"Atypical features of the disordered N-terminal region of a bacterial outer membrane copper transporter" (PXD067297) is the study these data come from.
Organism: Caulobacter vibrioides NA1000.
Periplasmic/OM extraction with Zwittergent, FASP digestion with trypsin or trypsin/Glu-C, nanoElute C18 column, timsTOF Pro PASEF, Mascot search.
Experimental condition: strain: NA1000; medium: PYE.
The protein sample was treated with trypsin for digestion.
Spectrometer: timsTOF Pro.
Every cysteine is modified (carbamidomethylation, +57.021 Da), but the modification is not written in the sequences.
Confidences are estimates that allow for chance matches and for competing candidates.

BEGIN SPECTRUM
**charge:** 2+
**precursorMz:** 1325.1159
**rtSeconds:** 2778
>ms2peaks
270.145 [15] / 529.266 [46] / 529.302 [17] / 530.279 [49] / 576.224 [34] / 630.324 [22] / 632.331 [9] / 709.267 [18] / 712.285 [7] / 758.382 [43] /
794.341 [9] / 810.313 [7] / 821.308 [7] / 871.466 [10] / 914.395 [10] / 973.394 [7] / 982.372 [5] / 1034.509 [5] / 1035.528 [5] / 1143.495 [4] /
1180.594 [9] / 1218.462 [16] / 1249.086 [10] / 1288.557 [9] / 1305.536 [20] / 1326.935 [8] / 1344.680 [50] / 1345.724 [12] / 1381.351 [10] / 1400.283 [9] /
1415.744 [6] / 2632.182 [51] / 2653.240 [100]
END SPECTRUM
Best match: YDDTVDTYNFAPVNYIQTPQER (90%)
Calculated monoisotopic mass: 2648.2031 Da
From protein: TonB-dependent receptor (CCNA_02910, A0A0H3CBS1)
Species: Caulobacter vibrioides
Peak labels: 529.266 = y4; 630.324 = y5 +T; 758.382 = y6 +Q; 871.466 = y7 +I; 1034.509 = y8 +Y; 1344.680 = y11 +PVN; 1415.744 = y12 +A; 709.267 = b6; 810.313 = b7 +T; 973.394 = b8 +Y; 1305.536 = b11 +NFA; 576.224 = b5-H2O